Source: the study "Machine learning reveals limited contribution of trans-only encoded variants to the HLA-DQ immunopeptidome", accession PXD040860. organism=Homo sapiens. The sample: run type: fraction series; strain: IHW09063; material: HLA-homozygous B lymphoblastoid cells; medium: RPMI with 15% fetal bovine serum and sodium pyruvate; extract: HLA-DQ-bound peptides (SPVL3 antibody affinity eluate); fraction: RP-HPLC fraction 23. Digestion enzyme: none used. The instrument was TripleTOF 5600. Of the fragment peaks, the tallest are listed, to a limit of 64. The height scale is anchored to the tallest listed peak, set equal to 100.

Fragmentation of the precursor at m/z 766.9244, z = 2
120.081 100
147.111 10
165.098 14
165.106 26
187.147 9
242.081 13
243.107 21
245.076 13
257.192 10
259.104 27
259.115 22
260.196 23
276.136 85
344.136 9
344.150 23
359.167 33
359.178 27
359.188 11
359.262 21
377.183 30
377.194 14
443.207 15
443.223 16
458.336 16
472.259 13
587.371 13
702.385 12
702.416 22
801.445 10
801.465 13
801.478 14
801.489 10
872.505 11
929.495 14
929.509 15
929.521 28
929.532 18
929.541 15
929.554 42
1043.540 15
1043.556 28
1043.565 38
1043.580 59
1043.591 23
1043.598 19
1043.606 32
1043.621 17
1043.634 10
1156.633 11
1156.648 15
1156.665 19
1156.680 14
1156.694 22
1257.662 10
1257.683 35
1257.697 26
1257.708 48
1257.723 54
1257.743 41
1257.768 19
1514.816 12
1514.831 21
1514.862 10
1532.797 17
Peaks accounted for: {"147.111": "y1+", "260.196": "y2+", "359.262": "y3+", "458.336": "y4+", "587.371": "y5+", "702.416": "y6+", "801.478": "y7+", "872.505": "y8+", "929.532": "y9+", "1043.580": "y10+", "1156.665": "y11+", "1257.708": "y12+", "276.136": "b2+", "377.183": "b3+", "259.104": "b2-NH3+", "359.167": "b3-H2O+", "472.259": "b4-H2O+", "243.107": "int(NGA)", "344.150": "int(VDE)", "120.081": "immonium F"}
Rank 1: FQTLNGAVDEVVLK [99%]
Modified residues: none
Elemental formula: C69H113N17O22
Monoisotopic mass: 1531.8246 Da
Intensity explained: 42%
Bonds covered: 12 of 13
Protein: Procollagen-lysine,2-oxoglutarate 5-dioxygenase 2 (PLOD2, O00469)